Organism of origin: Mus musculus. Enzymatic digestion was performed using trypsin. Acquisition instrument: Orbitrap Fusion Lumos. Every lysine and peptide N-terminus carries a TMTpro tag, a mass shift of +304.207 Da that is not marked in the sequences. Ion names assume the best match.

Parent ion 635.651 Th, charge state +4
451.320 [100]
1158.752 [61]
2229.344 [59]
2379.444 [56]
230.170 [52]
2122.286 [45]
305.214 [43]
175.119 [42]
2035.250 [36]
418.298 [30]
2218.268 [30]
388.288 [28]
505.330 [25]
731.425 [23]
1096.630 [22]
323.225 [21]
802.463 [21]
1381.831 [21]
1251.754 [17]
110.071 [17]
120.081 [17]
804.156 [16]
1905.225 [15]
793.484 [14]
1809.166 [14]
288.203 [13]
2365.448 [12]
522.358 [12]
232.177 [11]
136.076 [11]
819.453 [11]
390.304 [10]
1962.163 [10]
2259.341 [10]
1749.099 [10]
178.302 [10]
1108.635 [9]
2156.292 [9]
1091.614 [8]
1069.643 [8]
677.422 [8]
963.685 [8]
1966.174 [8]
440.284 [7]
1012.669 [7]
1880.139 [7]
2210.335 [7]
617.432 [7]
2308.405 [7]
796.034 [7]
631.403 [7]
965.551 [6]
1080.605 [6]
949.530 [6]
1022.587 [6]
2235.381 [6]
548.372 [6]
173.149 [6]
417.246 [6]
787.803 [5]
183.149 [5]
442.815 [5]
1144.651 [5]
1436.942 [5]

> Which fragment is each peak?
175.119 = y1, 417.246 = y3, 1158.752 = y7, 796.034 = y8++, 1809.166 = y10, 2035.250 = y12, 2122.286 = y13, 418.298 = b1, 505.330 = b2, 731.425 = b4, 802.463 = b5, 949.530 = b6, 1381.831 = b7, 2365.448 = b13, 390.304 = a1, 120.081 = Imm-F, 305.214 = tag ion

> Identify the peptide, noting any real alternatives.
ISPEAFKPLVKLER, 99%

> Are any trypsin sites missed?
Missed cleavages: 1; C-terminal to K11.

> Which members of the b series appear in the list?
b1, b2, b4, b5, b6, b7 and b13.

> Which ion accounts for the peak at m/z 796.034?
m/z 796.034 is assigned as y8++, that is, the last 8 residues (KPLVKLER), charge 2+.

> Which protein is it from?
Decorin (Dcn, P28654), residues 115 to 128.